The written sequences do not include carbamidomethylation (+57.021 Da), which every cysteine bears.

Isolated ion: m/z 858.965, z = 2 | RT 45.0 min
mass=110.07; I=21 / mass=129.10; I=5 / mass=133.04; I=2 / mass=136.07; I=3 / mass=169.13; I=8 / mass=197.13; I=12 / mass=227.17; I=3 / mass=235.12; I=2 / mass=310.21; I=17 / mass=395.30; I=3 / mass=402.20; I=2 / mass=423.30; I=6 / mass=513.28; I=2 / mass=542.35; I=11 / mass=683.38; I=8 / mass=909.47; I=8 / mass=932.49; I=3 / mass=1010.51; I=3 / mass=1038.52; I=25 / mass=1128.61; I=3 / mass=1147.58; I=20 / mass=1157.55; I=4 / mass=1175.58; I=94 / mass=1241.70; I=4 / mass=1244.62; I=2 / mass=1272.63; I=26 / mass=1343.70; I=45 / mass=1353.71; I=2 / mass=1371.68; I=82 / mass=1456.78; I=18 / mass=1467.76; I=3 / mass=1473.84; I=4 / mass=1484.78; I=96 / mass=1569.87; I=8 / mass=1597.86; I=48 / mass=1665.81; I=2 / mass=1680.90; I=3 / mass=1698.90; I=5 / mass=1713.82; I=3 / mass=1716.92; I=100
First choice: NELRVAPEEHPVLLT
Probability correct: 99%
Alternatives: n/a
Modifications: none
Formula: C76H125N21O24
Intensity explained: 93%
Cleavages seen: 10 of 14
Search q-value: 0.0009
Measured neutral mass: 1715.915 Da
Residues whose order the peaks leave open: N1-E2, L3-R4, V5-A6, P7-E8
What each peak is: 542.35 (y5), 1473.84 (y13), 513.28 (b4), 683.38 (b6), 909.47 (b8), 1038.52 (b9), 1175.58 (b10), 1272.63 (b11), 1371.68 (b12), 1484.78 (b13), 1597.86 (b14), 1467.76 (b13-NH3), 1147.58 (a10), 1343.70 (a12), 1456.78 (a13), 1569.87 (a14), 1716.92 (precursor), 169.13 (internal PV-CO), 197.13 (internal PV), 227.17 (internal LL), 235.12 (internal HP), 310.21 (internal PVL), 423.30 (internal PVLL), 110.07 (immonium H)

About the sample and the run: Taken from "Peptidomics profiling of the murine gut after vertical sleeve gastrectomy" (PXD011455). The sample was sourced from Mus musculus. Sample conditions: extract: 80% acetonitrile supernatant, HLB solid phase extraction, reduced and alkylated peptides. Proteolytic digestion was not part of the sample preparation. Measurements were performed with Q Exactive as the instrument.